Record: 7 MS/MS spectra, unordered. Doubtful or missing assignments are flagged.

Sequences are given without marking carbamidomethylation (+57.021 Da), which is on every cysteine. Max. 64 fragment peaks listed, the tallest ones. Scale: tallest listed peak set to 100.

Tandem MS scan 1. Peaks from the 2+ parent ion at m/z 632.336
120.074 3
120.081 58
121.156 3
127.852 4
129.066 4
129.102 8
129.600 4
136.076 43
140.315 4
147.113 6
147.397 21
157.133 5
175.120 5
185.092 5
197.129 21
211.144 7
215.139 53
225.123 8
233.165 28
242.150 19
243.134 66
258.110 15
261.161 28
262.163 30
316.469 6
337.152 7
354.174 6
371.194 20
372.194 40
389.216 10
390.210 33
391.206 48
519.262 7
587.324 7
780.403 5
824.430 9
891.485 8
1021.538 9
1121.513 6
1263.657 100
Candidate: unknown
Precursor neutral mass: 1262.657 Da

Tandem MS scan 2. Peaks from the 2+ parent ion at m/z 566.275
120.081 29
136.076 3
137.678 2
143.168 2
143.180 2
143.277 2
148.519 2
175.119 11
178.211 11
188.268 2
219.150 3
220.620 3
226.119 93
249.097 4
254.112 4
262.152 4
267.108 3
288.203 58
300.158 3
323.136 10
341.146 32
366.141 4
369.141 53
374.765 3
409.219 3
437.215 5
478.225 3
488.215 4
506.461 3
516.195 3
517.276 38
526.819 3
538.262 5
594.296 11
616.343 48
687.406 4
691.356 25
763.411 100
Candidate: unassigned
Precursor neutral mass: 1130.535 Da

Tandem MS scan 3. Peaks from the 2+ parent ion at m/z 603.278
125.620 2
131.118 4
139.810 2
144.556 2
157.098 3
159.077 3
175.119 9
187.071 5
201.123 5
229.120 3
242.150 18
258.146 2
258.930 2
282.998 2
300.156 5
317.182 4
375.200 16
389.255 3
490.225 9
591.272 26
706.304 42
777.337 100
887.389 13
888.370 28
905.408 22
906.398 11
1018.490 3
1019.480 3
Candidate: not identified
Precursor neutral mass: 1204.541 Da

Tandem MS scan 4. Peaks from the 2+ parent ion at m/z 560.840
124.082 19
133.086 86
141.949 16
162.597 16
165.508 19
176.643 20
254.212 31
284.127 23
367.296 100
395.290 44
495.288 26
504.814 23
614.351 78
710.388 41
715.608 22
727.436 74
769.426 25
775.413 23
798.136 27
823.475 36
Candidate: no confident match
Precursor neutral mass: 1119.665 Da

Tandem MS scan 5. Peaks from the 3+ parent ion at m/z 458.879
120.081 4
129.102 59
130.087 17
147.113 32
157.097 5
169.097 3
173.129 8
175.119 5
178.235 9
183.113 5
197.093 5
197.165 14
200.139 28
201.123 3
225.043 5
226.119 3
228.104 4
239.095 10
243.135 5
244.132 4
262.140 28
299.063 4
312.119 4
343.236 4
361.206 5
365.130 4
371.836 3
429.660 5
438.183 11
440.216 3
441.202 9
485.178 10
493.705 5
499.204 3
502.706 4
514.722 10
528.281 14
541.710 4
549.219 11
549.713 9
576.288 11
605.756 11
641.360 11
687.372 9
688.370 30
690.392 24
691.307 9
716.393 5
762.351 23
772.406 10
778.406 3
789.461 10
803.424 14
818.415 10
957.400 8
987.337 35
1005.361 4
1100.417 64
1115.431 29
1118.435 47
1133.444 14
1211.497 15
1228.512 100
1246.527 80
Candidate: no reliable match
Precursor neutral mass: 1373.615 Da

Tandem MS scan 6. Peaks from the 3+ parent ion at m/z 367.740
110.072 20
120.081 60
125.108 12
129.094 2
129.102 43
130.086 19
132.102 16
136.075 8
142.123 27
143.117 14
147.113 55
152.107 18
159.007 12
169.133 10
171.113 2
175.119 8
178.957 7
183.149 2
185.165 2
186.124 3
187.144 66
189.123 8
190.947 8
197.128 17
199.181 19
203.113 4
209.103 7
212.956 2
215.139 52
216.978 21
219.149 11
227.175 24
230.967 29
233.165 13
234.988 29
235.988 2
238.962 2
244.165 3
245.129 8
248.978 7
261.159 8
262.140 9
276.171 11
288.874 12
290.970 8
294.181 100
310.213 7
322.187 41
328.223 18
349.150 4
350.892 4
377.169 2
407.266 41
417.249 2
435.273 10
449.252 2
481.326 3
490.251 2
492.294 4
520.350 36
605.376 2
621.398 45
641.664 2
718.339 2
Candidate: unidentified
Precursor neutral mass: 1100.198 Da

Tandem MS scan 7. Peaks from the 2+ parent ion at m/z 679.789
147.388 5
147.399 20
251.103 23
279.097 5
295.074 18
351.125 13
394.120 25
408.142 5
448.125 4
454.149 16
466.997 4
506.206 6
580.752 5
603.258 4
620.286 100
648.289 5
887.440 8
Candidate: none found
Precursor neutral mass: 1357.563 Da

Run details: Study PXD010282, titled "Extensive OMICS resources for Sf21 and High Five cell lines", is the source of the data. Species in the dataset: Spodoptera frugiperda and Trichoplusia ni. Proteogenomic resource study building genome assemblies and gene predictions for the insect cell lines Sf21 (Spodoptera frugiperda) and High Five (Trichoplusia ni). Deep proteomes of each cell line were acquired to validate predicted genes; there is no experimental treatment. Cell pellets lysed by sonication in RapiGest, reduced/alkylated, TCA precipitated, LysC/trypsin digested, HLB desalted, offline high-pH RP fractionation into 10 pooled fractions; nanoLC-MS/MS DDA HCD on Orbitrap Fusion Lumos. Enzymatic digestion was performed using trypsin. Note that fragments of known charge are reported as if singly charged.